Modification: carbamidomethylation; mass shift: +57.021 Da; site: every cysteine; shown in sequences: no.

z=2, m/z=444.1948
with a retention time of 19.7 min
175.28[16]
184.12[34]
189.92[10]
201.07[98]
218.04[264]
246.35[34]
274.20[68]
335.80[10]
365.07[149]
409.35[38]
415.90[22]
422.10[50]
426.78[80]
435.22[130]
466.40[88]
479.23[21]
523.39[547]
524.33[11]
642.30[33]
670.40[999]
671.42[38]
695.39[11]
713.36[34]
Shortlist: {"GCFGGYAR": 0.99}
Modifications: only the fixed ones; Formula: C38H54N12O11S; Monoisotopic mass: 886.3756 Da; Error: -0.6 ppm; Intensity explained: 93%; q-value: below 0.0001; Order not shown by the fragments: none
Matched peaks:
mz,ion
175.28,y1
201.07,b2-NH3
218.04,b2
246.35,y2
365.07,b3
409.35,y3
415.90,y7²⁺
422.10,b4
435.22,p-H2O²⁺
466.40,y4
479.23,b5
523.39,y5
524.33,y5 isotope
642.30,b6
670.40,y6
671.42,y6 isotope
695.39,b7-H2O
713.36,b7

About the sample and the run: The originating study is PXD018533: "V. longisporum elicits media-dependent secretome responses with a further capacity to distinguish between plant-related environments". Derived from Verticillium longisporum. Sample details: strain: Vl43; material: culture supernatant (exoproteome); medium: simulated xylem medium; time: 4 days in test medium after 4 days pre-culture. Digestion protease: trypsin. Tandem mass spectra were obtained on LTQ Orbitrap Velos by means of CID fragmentation. Fragment m/z values are accurate only to about 0.5.